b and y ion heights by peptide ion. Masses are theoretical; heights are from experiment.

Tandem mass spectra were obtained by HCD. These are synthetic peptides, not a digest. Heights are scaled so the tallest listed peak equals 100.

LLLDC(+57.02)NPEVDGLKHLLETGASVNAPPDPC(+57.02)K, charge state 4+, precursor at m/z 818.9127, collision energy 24
147.11:5 = y1
227.18:39 = b2
340.26:7 = b3
357.17:57 = y6++
392.69:6 = y7++
404.20:19 = y3
449.71:5 = y8++
455.29:5 = b4
499.24:3 = y9++
519.22:1 = y4
542.76:2 = y10++
616.28:13 = y5
687.69:1 = b18+++
706.70:2 = b19+++
713.33:100 = y6
729.36:5 = b6
730.38:8 = b20+++
759.39:12 = b21+++
784.37:19 = y7
792.41:6 = b22+++
802.91:2 = b14++
816.41:5 = y23+++
830.43:24 = b23+++
848.76:4 = y24+++
854.11:30 = b24+++
898.41:37 = y8
915.99:3 = b16++
955.46:3 = b8
978.46:6 = y27+++
980.51:5 = b17++
997.48:4 = y9
1016.16:9 = y28+++
1054.52:6 = b9
1084.51:4 = y10
1095.07:6 = b20++
1138.58:9 = b21++
1169.55:3 = b10
1188.12:6 = b22++
1245.14:4 = b23++
1272.64:3 = y24++
1280.66:13 = b24++

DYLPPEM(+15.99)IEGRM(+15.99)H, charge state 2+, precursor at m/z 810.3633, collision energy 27
156.08:3 = y1
279.10:13 = b2
392.18:4 = b3
489.23:1 = b4
516.23:2 = y4
517.72:1 = y8++
566.25:2 = y9++
614.78:100 = y10++
645.28:1 = y5
671.32:6 = y11++
752.85:1 = y12++
758.36:1 = y6
905.40:1 = y7
975.45:1 = b8
1131.49:4 = y9
1228.54:9 = y10

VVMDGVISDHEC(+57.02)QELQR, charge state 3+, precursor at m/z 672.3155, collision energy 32
175.12:38 = y1
199.14:100 = b2
303.18:9 = y2
416.26:7 = y3
550.25:37 = y8++
591.78:6 = b11++
651.28:50 = y10++
707.82:52 = y11++
757.36:7 = y12++
785.87:54 = y13++
833.39:36 = y6
843.38:44 = y14++
908.90:83 = y15++
958.44:7 = y16++
962.44:34 = y7
1099.49:37 = y8
1214.52:10 = y9
1301.55:44 = y10
1414.64:19 = y11

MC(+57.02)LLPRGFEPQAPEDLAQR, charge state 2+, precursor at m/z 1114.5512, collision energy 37
175.12:47 = y1
292.08:70 = b2
405.16:55 = b3
487.30:100 = y4
602.33:23 = y5
828.42:30 = y7
828.42:30 = b7
855.93:13 = y15++
1104.53:40 = b9
1124.57:56 = y10
1400.68:28 = y12
1400.68:28 = b12
1457.70:20 = y13
1741.80:46 = b15

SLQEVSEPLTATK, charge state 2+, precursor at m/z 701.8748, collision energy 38
147.11:49 = y1
201.12:58 = b2
248.16:23 = y2
319.20:24 = y3
329.18:21 = b3
420.25:42 = y4
458.22:21 = b4
630.38:100 = y6
759.42:12 = y7
846.46:46 = y8
945.53:21 = y9
1074.57:15 = y10

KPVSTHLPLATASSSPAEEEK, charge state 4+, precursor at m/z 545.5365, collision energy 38
147.11:19 = y1
226.15:5 = b2
276.16:20 = y2
325.22:4 = b3
325.68:18 = b6++
351.67:69 = y6++
382.23:21 = b7++
395.18:6 = y7++
405.20:13 = y3
412.26:3 = b4
430.75:29 = b8++
487.30:44 = b9++
513.30:7 = b5
522.81:43 = b10++
534.24:23 = y4
573.34:24 = b11++
592.32:1 = b18+++
605.28:44 = y5
608.86:10 = b12++
650.36:28 = b6
652.37:5 = b13++
702.33:100 = y6
763.45:46 = b7
789.36:14 = y7
876.39:9 = y8
963.43:4 = y9
973.58:3 = b9
1034.46:1 = y10
1044.62:5 = b10

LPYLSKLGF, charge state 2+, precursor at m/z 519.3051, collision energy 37
166.09:44 = y1
211.14:35 = b2
223.11:22 = y2
336.19:9 = y3
351.71:2 = b6++
374.21:33 = b3
414.24:3 = y7++
462.76:76 = y8++
464.29:38 = y4
487.29:4 = b4
551.32:82 = y5
574.32:2 = b5
664.40:100 = y6
702.42:16 = b6
827.47:74 = y7
924.52:10 = y8

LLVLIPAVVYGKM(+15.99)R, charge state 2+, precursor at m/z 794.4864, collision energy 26
175.12:1 = y1
227.18:11 = b2
326.24:28 = b3
439.33:55 = b4
450.25:1 = y3
507.27:2 = y4
518.78:17 = y9++
552.41:24 = b5
575.33:6 = y10++
631.87:6 = y11++
670.33:2 = y5
681.40:8 = y12++
737.94:1 = y13++
769.40:2 = y6
819.57:1 = b8
868.47:1 = y7
939.51:2 = y8
1036.56:100 = y9
1149.64:8 = y10
1262.73:5 = y11
1361.80:2 = y12

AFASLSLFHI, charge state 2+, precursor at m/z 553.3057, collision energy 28
132.10:1 = y1
219.11:100 = b2
269.16:32 = y2
290.15:23 = b3
365.22:2 = y6++
377.18:8 = b4
408.73:1 = y7++
416.23:16 = y3
444.25:4 = y8++
487.76:1 = b9++
490.27:2 = b5
517.79:3 = y9++
529.31:8 = y4
577.30:1 = b6
616.35:37 = y5
729.43:19 = y6
816.46:42 = y7
887.50:68 = y8
974.51:1 = b9
1034.57:1 = y9

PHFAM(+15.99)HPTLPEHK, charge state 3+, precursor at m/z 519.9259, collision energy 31
147.11:52 = y1
235.12:100 = b2
284.17:37 = y2
369.16:17 = b6++
411.23:65 = y7++
479.76:6 = y8++
510.27:56 = y4
524.76:11 = b9++
553.28:7 = y9++
573.28:9 = b10++
588.80:16 = y10++
623.35:19 = y5
637.80:13 = b11++
662.33:63 = y11++
724.40:17 = y6
730.86:27 = y12++
737.32:32 = b6
821.45:42 = y7

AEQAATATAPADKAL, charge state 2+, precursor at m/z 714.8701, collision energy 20
132.10:2 = y1
201.09:11 = b2
203.14:6 = y2
329.15:26 = b3
331.23:8 = y3
400.18:27 = b4
429.24:1 = y9++
446.26:6 = y4
471.22:37 = b5
517.30:2 = y5
572.27:23 = b6
613.80:12 = b13++
614.35:100 = y6
614.83:28 = y13++
643.30:18 = b7
649.32:51 = b14++
679.35:2 = y14++
685.39:33 = y7
744.35:17 = b8
786.44:38 = y8
815.39:20 = b9
857.47:29 = y9
912.44:1 = b10
958.52:40 = y10
983.48:1 = b11
1029.56:22 = y11
1098.51:3 = b12
1100.59:15 = y12
1226.60:2 = b13
1228.65:3 = y13
1297.64:3 = b14

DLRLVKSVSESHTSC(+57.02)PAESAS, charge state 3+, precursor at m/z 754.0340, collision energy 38
106.05:36 = y1
177.09:40 = y2
229.12:14 = b2
264.12:11 = y3
385.22:17 = b3
406.75:17 = b7++
456.29:6 = b8++
498.30:16 = b4
597.37:49 = b5
676.37:52 = b12++
725.47:35 = b6
726.89:46 = b13++
770.41:51 = b14++
850.43:100 = b15++
911.57:10 = b8
934.47:25 = b17++
998.99:10 = b18++
1127.64:15 = b10
1214.67:9 = b11
1351.73:7 = b12

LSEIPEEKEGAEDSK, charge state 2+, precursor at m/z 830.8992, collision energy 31
147.11:2 = y1
201.12:7 = b2
234.14:15 = y2
330.17:49 = b3
349.17:4 = y3
443.25:9 = b4
478.21:2 = y4
496.73:1 = y9++
549.25:1 = y5
561.25:1 = y10++
606.27:7 = y6
609.78:53 = y11++
666.32:13 = y12++
730.84:4 = y13++
735.32:6 = y7
774.36:9 = y14++
798.39:1 = b7
863.41:6 = y8
992.45:7 = y9
1055.53:2 = b9
1121.50:4 = y10
1183.58:1 = b11
1218.55:100 = y11
1312.63:1 = b12
1331.63:3 = y12
1427.65:4 = b13
1460.68:1 = y13

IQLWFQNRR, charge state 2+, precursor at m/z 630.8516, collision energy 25
175.12:51 = y1
242.15:100 = b2
331.22:7 = y2
355.23:52 = b3
453.74:13 = y6++
510.28:22 = y7++
541.31:8 = b4
574.31:25 = y8++
720.39:8 = y5
906.47:9 = y6
1019.55:17 = y7
1086.58:40 = b8